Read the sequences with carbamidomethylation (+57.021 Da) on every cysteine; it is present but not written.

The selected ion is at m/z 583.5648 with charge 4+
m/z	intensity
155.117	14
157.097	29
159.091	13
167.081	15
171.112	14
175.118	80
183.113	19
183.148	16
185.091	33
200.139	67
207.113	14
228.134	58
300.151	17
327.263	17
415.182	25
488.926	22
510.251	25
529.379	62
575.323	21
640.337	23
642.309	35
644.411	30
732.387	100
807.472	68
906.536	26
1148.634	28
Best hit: NIEGLDILPSMGANVYDILKR (near certain, 99%)
Modified residues: none; Residues whose order the peaks leave open: N1-I2, E3-D6, P9-S10, G12-N14, I18-K20
Marked peaks: internal-PS-28 157.097, internal-PS-18 167.081, internal-GL 171.112, y1 175.118, internal-PS 185.091, a2 200.139, b2 228.134, internal-EGLD 415.182, b5-17 510.251, y4 529.379, y11^2 640.337, b6 642.309, y5 644.411, y13^2 732.387, y6 807.472, y7 906.536, y10 1148.634

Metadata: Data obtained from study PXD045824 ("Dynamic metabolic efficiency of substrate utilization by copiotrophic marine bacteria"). Species listed for the study: Alteromonas macleodii and Ruegeria pomeroyi DSS-3. The sample: strain: DSS-3; material: cells; medium: acetate. enzyme=trypsin. The mass spectrometer was Orbitrap Fusion.